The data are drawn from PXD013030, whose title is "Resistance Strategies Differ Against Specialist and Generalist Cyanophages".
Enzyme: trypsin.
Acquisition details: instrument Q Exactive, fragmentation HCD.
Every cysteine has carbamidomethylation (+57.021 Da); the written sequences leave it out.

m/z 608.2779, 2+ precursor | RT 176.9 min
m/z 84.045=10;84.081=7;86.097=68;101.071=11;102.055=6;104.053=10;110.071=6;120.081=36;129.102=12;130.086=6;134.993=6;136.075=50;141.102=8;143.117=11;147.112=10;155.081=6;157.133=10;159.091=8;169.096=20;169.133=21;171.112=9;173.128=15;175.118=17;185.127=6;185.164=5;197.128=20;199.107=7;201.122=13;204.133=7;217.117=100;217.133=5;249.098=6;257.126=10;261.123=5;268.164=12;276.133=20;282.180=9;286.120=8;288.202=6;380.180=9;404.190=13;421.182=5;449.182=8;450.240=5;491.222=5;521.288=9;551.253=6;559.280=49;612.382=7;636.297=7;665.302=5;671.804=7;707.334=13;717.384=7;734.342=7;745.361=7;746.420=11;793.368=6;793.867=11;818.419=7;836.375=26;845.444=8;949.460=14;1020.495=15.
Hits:
  FQQFPGMYPT [secure]
Modifications: none
Explained intensity: 37%
Bonds covered: 5 of 9
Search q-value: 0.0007
Stretches of unproven order: F1-Q2, P5-M7, P9-T10
Annotated peaks: 84.05 Q-NH3 immonium, 101.07 Q immonium, 102.06 y1-H2O, 104.05 M immonium, 120.08 F immonium, 136.08 Y immonium, 199.11 y2-H2O, 217.12 y2, 276.13 b2, 286.12 internal PGM, 380.18 y3, 404.19 b3, 449.18 internal PGMY, 551.25 b4, 665.30 y6, 836.38 b7